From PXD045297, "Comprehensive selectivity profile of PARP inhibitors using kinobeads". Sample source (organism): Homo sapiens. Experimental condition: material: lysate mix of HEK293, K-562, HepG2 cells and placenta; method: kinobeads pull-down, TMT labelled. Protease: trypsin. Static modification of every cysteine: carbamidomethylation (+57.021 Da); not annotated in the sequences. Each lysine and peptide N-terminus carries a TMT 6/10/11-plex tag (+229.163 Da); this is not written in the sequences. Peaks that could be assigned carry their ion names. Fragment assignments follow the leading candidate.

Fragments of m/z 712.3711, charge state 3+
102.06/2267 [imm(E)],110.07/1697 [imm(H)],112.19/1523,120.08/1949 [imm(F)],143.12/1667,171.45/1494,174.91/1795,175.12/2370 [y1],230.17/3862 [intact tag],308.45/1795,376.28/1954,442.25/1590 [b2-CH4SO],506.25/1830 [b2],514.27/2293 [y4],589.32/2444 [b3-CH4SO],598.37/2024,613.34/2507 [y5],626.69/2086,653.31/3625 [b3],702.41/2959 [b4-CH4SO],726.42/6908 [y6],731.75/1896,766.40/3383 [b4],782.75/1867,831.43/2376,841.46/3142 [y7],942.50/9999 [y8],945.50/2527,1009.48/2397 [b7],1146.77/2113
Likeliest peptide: M[Oxidation]EFLEGGALTDIVTHTR
How sure: confident, 99%
Alternatives: none
Mods: oxidation on M1; Chemical formula: C90[13C]4H152N23[15N]O30S; Precursor error: -0.8 ppm; Share of listed intensity explained: 69%; Termini: one end was not made by the enzyme